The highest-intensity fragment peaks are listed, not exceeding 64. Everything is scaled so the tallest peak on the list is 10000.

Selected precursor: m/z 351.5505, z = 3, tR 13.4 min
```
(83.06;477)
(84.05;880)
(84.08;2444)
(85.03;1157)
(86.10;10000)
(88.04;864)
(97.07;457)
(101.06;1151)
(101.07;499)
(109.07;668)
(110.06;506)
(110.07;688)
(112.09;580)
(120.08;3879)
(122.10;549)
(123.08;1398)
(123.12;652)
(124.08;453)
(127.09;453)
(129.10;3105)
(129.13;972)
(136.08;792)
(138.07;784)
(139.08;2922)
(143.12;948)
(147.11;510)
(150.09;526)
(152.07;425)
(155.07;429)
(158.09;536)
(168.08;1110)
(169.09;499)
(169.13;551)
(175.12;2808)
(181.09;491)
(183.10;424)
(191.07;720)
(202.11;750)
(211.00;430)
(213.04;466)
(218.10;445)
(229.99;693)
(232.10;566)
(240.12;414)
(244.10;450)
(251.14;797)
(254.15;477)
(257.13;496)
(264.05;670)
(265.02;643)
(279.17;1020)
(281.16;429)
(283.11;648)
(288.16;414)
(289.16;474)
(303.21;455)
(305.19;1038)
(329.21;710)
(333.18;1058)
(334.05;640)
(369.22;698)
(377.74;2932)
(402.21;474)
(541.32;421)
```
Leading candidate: QGIPVRLNR - 0.99
Modified residues: none; Molecular formula: C45H81N17O12; Calculated mass: 1051.6251 Da; Precursor mass error: +4.4 ppm; Intensity explained: 34%; Cleavages seen: 4 of 8; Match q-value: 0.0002; Measured neutral mass: 1051.630 Da
Peaks accounted for: Imm-Q-NH3 84.05 | Imm-L/I 86.10 | a(1) 101.07 | Imm-R-NH3 112.09 | a(2) 158.09 | b(2)-H2O 168.08 | y(1) 175.12 | b(3)-H2O 281.16 | y(2) 289.16 | y(5)^2+ 329.21 | y(6)-NH3^2+ 369.22 | y(6)^2+ 377.74 | y(4)-NH3 541.32

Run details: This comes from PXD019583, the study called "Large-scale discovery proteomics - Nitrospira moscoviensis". Species sampled: Nitrospira moscoviensis. Sample conditions: strain: M-1; genome: NZ_CP011801.1; material: cells; medium: NOB mineral salts medium with nitrite; setting: membrane bioreactor, steady state; extract: membrane protein fraction (DDM solubilised). The proteins underwent trypsin digestion. Source instrument: Q Exactive.